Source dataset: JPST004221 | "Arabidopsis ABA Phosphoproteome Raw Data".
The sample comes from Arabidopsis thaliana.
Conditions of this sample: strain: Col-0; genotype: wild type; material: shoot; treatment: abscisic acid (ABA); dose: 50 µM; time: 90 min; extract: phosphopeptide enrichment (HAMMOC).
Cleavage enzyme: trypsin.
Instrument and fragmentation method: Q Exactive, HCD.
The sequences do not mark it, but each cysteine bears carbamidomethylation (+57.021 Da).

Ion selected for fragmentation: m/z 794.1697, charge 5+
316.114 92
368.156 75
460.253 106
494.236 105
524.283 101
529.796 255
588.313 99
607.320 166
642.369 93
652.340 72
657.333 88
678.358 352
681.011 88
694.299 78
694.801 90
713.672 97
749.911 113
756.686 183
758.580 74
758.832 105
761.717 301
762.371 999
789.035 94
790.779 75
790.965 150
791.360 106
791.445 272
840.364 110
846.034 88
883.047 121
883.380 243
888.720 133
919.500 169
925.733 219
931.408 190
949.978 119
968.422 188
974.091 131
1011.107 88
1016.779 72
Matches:
#1 ENHLLALQQQQQQQQHQQQNENSAM[+15.9949]W[+3.9949]HQGHGSR, probability 30%
Peak identities:
678.358 → b6
791.445 → b7
931.408 → y23(3+)
919.500 → b8
607.320 → b5
888.720 → y22(3+)
974.091 → y24(3+)
460.253 → b8(2+)
494.236 → b4
524.283 → b9(2+)
588.313 → b10(2+)
694.801 → y12(2+)+i
846.034 → y21(3+)
694.299 → y12(2+)
1016.779 → y25(3+)
652.340 → b11(2+)